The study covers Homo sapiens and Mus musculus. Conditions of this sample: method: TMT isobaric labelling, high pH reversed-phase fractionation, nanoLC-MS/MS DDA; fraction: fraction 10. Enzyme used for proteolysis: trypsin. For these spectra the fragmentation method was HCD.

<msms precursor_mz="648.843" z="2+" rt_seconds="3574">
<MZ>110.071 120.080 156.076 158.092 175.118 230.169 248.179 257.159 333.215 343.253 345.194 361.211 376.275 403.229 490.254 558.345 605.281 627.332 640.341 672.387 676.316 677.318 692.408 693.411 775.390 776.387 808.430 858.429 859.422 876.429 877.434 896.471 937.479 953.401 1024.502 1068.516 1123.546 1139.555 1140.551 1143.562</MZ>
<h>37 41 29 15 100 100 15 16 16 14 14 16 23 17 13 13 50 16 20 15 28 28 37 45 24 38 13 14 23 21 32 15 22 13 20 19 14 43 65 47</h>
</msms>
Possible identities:
1. [+229.1629]-MEDAVTFVR [firm, 99%]
Modified residues: a TMT 6/10/11-plex tag on the N-terminus; Bonds covered: 7 of 8; Protein's organism: Mus musculus; Order taken from the database: F7-V8
Peak assignments: 175.118 y1, 692.408 y6, 361.211 b1, 490.254 b2, 605.281 b3, 676.316 b4, 775.390 b5, 876.429 b6, 158.092 y1-NH3, 257.159 y2-NH3, 858.429 b6-H2O, 333.215 a1, 640.341 p-NH3^2+, 120.080 imm. F, 230.169 whole tag